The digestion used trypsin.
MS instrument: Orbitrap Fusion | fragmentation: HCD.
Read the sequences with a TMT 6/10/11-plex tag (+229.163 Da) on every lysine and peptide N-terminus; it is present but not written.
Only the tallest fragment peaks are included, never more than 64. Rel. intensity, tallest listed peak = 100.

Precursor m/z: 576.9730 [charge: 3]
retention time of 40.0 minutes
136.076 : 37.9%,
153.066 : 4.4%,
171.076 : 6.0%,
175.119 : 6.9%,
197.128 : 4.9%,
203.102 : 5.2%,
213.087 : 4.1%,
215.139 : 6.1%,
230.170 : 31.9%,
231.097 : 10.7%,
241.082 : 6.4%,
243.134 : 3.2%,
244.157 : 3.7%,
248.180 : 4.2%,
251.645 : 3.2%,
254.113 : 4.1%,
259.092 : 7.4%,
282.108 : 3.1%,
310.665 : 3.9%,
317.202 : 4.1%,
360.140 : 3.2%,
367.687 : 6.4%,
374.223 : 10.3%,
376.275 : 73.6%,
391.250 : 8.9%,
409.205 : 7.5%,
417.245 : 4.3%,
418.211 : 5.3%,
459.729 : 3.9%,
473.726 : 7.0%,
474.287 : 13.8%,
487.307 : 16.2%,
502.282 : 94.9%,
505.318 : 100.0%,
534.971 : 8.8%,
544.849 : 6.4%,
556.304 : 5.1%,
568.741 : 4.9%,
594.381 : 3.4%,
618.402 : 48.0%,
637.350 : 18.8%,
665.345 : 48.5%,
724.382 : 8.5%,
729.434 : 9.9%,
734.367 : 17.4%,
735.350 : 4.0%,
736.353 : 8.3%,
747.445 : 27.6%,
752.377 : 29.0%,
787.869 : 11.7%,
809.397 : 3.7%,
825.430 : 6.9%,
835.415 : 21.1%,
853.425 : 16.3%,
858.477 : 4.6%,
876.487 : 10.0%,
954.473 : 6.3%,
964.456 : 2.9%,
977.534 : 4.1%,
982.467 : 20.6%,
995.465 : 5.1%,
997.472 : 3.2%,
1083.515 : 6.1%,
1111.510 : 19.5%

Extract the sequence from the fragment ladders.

With a charge of 3+, the precursor at m/z 576.9730 amounts to 1727.897 Da as a neutral molecule.

y series, read from the C-terminus, beginning at water plus a proton (19.018):
y1 376.275: +357.257 = K(+229.16)
y2 505.318: +129.043 = E
y3 618.402: +113.084 = L/I
y4 747.445: +129.043 = E
y5 876.487: +129.042 = E
y6 977.534: +101.047 = T
From the end of the y ladder to the whole peptide (MH+): 751.37 = a stretch that the mass alone does not identify

b series read N-terminus first; origin at a proton (1.007):
b1 317.202: +316.195 = S with the terminal +229.16
b2 374.223: +57.021 = G
b3 502.282: +128.059 = Q
b4 665.345: +163.063 = Y
b5 752.377: +87.032 = S
b6 853.425: +101.048 = T
b7 982.467: +129.042 = E
b8 1111.510: +129.043 = E
Spacing between the final b ion and MH+ minus water: 599.38 = a stretch that the mass alone does not identify

For the matched peptide, SGQYSTEELEK, the calculated mass is 1727.898 Da. The mass differences alone cannot distinguish L from I.

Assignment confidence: 99%
Peak assignments: y1 (376.275), y2 (505.318), y3 (618.402), y4 (747.445), y5 (876.487), y6 (977.534), b1 (317.202), b2 (374.223), b3 (502.282), b4 (665.345), b5 (752.377), b6 (853.425), b7 (982.467), b8 (1111.510), y2-18 (487.307), y2-18^2 (244.157), y4-18 (729.434), y5-18 (858.477), b5-18 (734.367), b5-17 (735.350), b6-18 (835.415), b7-18 (964.456), a3 (474.287), a4 (637.350), a5 (724.382), a6 (825.430), a7 (954.473), a8 (1083.515), int TE-28 (203.102), int TE-18 (213.087), int EL-28 (215.139), int TE (231.097), int EE-18 (241.082), int EL (243.134), int EE (259.092), int TEE (360.140), immonium Y (136.076), whole tag (230.170)